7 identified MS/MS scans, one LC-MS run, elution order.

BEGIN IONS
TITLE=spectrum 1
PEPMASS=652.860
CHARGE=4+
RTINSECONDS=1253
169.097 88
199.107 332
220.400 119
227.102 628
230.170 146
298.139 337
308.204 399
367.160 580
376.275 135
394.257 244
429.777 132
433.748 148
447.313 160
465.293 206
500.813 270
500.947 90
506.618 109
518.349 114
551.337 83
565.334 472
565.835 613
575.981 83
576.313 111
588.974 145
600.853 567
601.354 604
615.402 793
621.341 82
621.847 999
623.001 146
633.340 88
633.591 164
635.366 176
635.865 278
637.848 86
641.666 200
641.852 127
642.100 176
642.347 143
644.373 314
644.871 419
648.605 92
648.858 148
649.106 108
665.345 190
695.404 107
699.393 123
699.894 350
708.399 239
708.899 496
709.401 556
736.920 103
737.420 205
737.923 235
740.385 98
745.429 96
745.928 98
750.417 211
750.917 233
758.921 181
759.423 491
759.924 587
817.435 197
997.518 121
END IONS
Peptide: [+229.1629]-K[+229.1629]AEAAAEASQTPEASAPAAK[+229.1629] plus a sodium ion in place of a proton (+21.982 Da), site not determined
Conf.: fairly confident
Peak assignments: y4 at 615.402; b7²⁺+i at 565.835; b8²⁺+i at 601.354; b8²⁺ at 600.853; b7²⁺ at 565.334; b9²⁺+i at 644.871; y4²⁺ at 308.204; b9²⁺ at 644.373; b6²⁺ at 500.813; b3²⁺ at 394.257; b10²⁺ at 708.399; b5²⁺ at 465.293; b11²⁺ at 758.921; b9-H2O²⁺ at 635.366; y2 at 447.313; p-NH3⁴⁺+i at 648.858; intact tag at 230.170; y1 at 376.275; b4²⁺ at 429.777; b10-H2O²⁺ at 699.393; b16²⁺ at 997.518; y3 at 518.349; p-NH3⁴⁺+2i at 649.106; y13²⁺ at 740.385; p-NH3⁴⁺ at 648.605

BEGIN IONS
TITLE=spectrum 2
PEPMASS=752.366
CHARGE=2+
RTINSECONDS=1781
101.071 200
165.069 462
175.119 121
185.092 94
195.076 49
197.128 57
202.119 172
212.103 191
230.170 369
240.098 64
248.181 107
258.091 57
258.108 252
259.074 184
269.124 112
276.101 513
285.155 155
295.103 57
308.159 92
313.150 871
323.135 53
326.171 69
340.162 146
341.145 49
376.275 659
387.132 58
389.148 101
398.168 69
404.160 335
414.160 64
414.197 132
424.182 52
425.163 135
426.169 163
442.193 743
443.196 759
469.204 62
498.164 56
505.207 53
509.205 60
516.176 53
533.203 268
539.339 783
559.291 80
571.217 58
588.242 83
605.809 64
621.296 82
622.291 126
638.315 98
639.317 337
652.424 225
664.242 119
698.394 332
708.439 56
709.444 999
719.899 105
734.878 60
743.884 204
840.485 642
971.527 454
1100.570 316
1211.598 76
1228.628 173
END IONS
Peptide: M[+15.9949]QQEMMGLYK[+229.1629]
Conf.: confident
Peak assignments: y4 at 709.444; y2 at 539.339; y1 at 376.275; y5 at 840.485; b2 at 276.101; y6 at 971.527; intact tag at 230.170; b3 at 404.160; y7 at 1100.570; b4 at 533.203; internal-QE at 258.108; y3 at 652.424; imm Q at 101.071; b2-CH4SO at 212.103; b2-NH3 at 259.074; y8 at 1228.628; b3-CH4SO at 340.162; b5 at 664.242; internal-QEM at 389.148; y8-NH3 at 1211.598; y8-H2O²⁺ at 605.809; internal-QE-H2O at 240.098; b4-CH4SO at 469.204; b3-NH3 at 387.132; b2-H2O at 258.091; a4 at 505.207; b4-NH3 at 516.176

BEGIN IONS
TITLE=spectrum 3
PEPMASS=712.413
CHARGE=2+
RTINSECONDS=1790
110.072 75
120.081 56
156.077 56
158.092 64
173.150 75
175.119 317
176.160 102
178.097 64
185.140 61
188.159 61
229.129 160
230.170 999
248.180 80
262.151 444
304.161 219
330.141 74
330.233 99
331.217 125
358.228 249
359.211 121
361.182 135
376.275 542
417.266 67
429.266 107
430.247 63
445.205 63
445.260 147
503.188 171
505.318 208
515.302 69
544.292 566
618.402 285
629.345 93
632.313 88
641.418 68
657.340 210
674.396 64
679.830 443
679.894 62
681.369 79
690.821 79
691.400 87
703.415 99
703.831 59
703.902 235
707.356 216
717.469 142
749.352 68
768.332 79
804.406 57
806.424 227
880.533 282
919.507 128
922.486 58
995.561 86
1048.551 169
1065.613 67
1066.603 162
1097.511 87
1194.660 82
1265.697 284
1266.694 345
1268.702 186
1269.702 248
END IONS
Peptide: [+229.1629]-QAN[+0.9840]YVLEK[+229.1629]
Conf.: confident
Peak assignments: intact tag at 230.170; b3 at 544.292; y1 at 376.275; y3 at 618.402; y5 at 880.533; b1 at 358.228; p-NH3²⁺ at 703.902; b5 at 806.424; b4 at 707.356; y2 at 505.318; b7 at 1048.551; y7 at 1066.603; y4 at 717.469; b6 at 919.507; b2 at 429.266; a1 at 330.233; p-H2O²⁺ at 703.415; y6 at 995.561

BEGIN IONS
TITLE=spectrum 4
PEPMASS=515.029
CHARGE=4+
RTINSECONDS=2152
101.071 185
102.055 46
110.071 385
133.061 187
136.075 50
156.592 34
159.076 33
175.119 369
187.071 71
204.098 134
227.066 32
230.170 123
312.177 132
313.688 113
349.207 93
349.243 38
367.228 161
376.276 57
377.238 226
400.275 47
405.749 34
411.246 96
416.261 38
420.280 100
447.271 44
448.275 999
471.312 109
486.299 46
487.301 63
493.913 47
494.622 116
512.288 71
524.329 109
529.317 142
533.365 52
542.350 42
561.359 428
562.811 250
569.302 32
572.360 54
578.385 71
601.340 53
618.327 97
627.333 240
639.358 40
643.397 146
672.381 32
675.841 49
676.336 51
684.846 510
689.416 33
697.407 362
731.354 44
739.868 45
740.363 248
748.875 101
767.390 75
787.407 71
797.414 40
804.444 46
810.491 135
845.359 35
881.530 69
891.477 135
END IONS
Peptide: [+229.1629]-FALQDETLRDDLVHR
Conf.: confident
Peak assignments: b2 at 448.275; y11²⁺ at 684.846; b3 at 561.359; imm H at 110.071; y1 at 175.119; y9²⁺ at 562.811; y12-NH3²⁺ at 740.363; y10²⁺ at 627.333; b1 at 377.238; imm Q at 101.071; y2 at 312.177; intact tag at 230.170; y4 at 524.329; y12²⁺ at 748.875; a2 at 420.280; y10-H2O²⁺ at 618.327; y3 at 411.246; b11²⁺ at 767.390; y8²⁺ at 512.288; a3 at 533.365; y11-NH3²⁺ at 676.336; y11-H2O²⁺ at 675.841; imm E at 102.055; b5 at 804.444; y12-H2O²⁺ at 739.868; y5 at 639.358; a1 at 349.243; y2²⁺ at 156.592; b4 at 689.416

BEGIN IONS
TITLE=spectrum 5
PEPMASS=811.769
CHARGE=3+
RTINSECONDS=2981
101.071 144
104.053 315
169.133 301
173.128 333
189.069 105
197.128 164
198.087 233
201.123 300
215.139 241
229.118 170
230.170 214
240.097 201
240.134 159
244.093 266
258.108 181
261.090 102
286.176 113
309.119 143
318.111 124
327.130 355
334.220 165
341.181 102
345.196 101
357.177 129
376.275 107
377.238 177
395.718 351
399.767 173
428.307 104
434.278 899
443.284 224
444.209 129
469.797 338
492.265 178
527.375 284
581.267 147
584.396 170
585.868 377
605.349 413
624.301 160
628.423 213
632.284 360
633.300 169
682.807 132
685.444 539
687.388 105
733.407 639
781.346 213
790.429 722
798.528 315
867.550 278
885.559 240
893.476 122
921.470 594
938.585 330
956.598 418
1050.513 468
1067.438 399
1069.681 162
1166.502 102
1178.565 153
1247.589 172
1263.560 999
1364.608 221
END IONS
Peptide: [+229.1629]-VVVTGLSAITPVGNDAETSW[+31.9898]R
Conf.: fairly confident
Peak assignments: y11 at 1263.560; b5 at 685.444; b8 at 956.598; y9 at 1067.438; y11²⁺ at 632.284; b8-H2O at 938.585; b6 at 798.528; b3 at 527.375; b7-H2O at 867.550; b7 at 885.559; y12 at 1364.608; intact tag at 230.170; y6 at 781.346; b4 at 628.423; b9 at 1069.681; y4 at 581.267; y12²⁺ at 682.807; internal-AIT at 286.176; b2 at 428.307; y10 at 1166.502

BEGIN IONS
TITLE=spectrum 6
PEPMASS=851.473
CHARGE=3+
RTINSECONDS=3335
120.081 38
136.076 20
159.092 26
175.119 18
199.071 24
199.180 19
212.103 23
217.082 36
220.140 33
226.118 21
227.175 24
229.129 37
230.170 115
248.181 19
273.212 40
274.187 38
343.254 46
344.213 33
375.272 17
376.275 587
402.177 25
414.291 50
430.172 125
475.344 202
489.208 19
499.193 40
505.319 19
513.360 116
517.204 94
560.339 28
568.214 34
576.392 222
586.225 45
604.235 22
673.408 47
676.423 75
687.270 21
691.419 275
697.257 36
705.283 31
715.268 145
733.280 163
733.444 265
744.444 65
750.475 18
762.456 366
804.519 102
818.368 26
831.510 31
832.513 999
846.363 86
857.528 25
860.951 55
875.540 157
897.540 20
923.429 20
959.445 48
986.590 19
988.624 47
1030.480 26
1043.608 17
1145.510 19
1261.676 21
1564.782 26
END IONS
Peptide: [+229.1629]-IAVYGVPGGW[+31.9898]SSELLADTVK[+229.1629]
Conf.: fairly confident
Peak assignments: b6 at 832.513; y1 at 376.275; y5 at 762.456; y4 at 691.419; b5 at 733.444; y3 at 576.392; y2 at 475.344; y6 at 875.540; internal-PGGW[+31.9898] at 430.172; b3 at 513.360; intact tag at 230.170; a6 at 804.519; internal-PGGW[+31.9898]S at 517.204; b4 at 676.423; y5-H2O at 744.444; y14²⁺ at 860.951; b2 at 414.291; y7 at 988.624; y4-H2O at 673.408; b1 at 343.254; internal-SE at 217.082; b13 at 1564.782; imm W at 159.092; y6-H2O at 857.528; internal-SE-H2O at 199.071; internal-LL at 227.175; internal-PGG at 212.103; internal-PGGW[+31.9898]SS at 604.235; b10 at 1261.676; imm Y at 136.076; b8 at 986.590; internal-LL-CO at 199.180; b9 at 1043.608

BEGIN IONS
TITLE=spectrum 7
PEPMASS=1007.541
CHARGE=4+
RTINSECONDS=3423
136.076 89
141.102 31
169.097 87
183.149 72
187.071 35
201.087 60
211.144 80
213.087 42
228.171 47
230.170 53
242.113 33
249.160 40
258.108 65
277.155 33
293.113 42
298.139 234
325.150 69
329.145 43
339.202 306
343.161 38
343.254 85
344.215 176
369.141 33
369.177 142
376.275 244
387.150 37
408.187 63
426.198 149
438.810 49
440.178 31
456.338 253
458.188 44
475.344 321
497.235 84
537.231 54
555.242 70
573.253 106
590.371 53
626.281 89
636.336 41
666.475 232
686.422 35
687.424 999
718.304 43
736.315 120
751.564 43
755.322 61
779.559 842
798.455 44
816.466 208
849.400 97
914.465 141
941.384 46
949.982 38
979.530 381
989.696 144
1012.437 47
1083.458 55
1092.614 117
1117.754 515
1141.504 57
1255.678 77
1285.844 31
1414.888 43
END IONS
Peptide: [+229.1629]-ILPILPIQPAEAGAEEGEAAPGSTTEYIYEPDVK[+229.1629]
Conf.: confident
Peak assignments: y4 at 687.424; b5 at 779.559; b8 at 1117.754; y6 at 979.530; y2 at 475.344; internal-PIQ at 339.202; b2 at 456.338; y1 at 376.275; internal-PAE at 298.139; b4 at 666.475; y5 at 816.466; y4²⁺ at 344.215; internal-QPAE at 426.198; b7 at 989.696; internal-PAEA at 369.177; y14²⁺ at 914.465; y7 at 1092.614; internal-PGSTTE at 573.253; imm Y at 136.076; internal-PA at 169.097; b1 at 343.254; internal-PAEAGA at 497.235; internal-LP at 211.144; y8 at 1255.678; internal-LP-CO at 183.149; internal-EAG at 258.108; internal-AE at 201.087; intact tag at 230.170; y3 at 590.371; y5-H2O at 798.455; a5 at 751.564; b11 at 1414.888; internal-AEAG at 329.145; internal-PD at 213.087; internal-EY at 293.113; internal-PIQPAE at 636.336; internal-YI-CO at 249.160; y15²⁺ at 949.982; internal-PGST at 343.161; internal-GAEE at 387.150; internal-EG at 187.071; internal-YI at 277.155; internal-PGS at 242.113; internal-PA-CO at 141.102; b10 at 1285.844

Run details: Sample species: Oceanidesulfovibrio marinus. The sample: run type: fraction series; strain: CS1; material: cells. Protein digestion was performed with trypsin. Tandem mass spectra were obtained on Q Exactive Plus by means of HCD fragmentation.